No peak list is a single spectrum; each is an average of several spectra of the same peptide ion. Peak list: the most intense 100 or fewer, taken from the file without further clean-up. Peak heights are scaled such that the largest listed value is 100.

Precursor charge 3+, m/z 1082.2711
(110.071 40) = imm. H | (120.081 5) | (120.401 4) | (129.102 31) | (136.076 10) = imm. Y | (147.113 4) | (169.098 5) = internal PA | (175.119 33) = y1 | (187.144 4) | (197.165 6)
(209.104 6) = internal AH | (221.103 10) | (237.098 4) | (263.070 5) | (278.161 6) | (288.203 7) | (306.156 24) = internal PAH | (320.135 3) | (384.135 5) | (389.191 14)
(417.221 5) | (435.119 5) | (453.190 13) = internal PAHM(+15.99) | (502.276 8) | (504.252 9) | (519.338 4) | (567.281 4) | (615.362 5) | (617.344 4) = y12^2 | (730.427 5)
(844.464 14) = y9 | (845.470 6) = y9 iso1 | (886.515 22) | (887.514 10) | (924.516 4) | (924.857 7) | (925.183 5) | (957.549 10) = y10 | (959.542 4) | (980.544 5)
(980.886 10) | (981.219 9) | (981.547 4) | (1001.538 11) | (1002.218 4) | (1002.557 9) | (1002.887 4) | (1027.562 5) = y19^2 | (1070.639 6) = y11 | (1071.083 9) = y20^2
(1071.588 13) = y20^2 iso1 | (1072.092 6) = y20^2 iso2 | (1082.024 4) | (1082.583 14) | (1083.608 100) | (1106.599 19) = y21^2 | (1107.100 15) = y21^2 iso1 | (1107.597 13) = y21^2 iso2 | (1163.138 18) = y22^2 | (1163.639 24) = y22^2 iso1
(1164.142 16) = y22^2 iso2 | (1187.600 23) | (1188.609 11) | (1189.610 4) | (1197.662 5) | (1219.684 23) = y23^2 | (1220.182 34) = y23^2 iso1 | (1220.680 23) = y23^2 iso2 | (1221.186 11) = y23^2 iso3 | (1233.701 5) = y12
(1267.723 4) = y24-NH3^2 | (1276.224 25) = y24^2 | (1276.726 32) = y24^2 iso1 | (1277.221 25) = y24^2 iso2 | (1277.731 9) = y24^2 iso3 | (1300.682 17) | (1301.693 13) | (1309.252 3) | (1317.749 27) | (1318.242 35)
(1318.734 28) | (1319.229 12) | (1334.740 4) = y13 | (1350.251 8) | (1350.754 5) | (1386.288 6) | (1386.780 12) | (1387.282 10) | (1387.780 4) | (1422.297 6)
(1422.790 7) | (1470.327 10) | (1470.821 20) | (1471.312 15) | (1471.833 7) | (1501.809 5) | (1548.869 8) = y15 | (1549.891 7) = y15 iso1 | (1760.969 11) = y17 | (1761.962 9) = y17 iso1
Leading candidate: KIPAHM(+15.99)IIIASHRPDITTYLLGSNAAAVVR
Match confidence: 0.90
Competing matches: none
Molecular formula: C145H242N42O40S | Monoisotopic mass: 3243.7914 Da | Cleavages seen: 14 of 29 | Protein: Universal stress protein F (uspF, P37903) | Location: 105-134

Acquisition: The sample material stems from Escherichia coli. Fragmentation mode: HCD.